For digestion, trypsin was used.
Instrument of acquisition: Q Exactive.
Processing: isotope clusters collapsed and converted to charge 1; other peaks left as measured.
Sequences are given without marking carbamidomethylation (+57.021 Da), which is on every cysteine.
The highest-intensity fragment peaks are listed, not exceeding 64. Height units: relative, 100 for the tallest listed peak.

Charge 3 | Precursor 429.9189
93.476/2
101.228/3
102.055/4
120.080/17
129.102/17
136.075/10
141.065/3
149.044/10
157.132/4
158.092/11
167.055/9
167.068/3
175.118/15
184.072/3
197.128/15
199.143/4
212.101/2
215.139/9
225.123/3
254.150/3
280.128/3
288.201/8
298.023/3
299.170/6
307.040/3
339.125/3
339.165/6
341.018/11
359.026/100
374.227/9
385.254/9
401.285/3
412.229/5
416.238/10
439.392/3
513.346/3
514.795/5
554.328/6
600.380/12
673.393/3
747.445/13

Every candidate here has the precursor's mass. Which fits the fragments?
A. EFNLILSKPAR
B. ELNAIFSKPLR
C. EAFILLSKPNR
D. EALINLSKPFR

B

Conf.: 0.99
Fragment ions: y_1+ (175.118); y_2+ (288.201); y_3+ (385.254); y_4+ (513.346); y_5+ (600.380); y_6+ (747.445); y_6++ (374.227); y_1-NH3+ (158.092); y_9-NH3++ (514.795); b_2-H2O+ (225.123); b_3-H2O+ (339.165); a_1+ (102.055); a_2+ (215.139); LNA internal (299.170); imm F (120.080)